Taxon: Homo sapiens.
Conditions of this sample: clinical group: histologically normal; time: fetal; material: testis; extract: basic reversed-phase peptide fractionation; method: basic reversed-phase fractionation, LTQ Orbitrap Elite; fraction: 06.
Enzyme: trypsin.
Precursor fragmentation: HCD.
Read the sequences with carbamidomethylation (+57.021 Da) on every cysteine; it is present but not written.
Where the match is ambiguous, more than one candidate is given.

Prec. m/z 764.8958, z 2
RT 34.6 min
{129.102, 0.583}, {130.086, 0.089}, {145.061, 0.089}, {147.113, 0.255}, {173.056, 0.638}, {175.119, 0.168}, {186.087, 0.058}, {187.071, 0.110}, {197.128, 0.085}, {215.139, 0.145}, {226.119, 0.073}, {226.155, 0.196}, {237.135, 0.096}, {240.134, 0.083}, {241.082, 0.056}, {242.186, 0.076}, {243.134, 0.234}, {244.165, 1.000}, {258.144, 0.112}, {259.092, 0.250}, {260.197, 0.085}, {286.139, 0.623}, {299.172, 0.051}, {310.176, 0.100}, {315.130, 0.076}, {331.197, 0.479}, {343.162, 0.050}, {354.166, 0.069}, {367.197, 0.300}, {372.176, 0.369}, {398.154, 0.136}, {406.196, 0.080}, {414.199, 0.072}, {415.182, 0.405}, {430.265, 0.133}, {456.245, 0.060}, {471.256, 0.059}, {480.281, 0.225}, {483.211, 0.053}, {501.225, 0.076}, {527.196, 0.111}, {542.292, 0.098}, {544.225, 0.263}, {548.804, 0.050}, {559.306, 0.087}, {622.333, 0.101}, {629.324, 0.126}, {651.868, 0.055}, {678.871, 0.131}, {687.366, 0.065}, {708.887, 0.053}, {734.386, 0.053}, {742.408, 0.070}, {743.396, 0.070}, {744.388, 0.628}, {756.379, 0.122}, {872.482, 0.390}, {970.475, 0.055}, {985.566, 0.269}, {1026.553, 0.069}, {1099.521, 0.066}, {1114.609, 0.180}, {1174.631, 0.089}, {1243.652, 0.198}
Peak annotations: 129.102 = y1-H2O, 130.086 = y1-NH3, 145.061 = a1, 147.113 = y1, 173.056 = b1, 186.087 = GQ internal, 215.139 = IE-CO internal, 226.155 = y2-H2O, 241.082 = EE-H2O internal, 242.186 = LK internal, 243.134 = IE internal, 244.165 = y2, 258.144 = a2, 259.092 = EE internal, 286.139 = b2, 315.130 = GQE internal, 331.197 = y3, 354.166 = IEE-H2O internal, 372.176 = IEE internal, 398.154 = b3-NH3, 414.199 = GQEV internal, 415.182 = b3, 430.265 = y4, 527.196 = b4-NH3, 544.225 = b4, 548.804 = y10-H2O^2, 559.306 = y5, 622.333 = y11^2, 678.871 = y12^2, 687.366 = y6, 744.388 = y7, 756.379 = parent-NH3^2, 872.482 = y8, 970.475 = b8, 985.566 = y9, 1099.521 = b9, 1114.609 = y10, 1243.652 = y11
Ranking:
1. (carb)-Q(deam)IEELKGQEVSPK | very strong
Modified residues: carbamylation on the N-terminus and deamidation on Q1; Elemental formula: C65H109N17O25; Share of listed intensity explained: 78%; Bond coverage: 12 of 12; From protein: Ubiquitin carboxyl-terminal hydrolase isozyme L1 (UCHL1, P09936); Observed mass: 1527.777 Da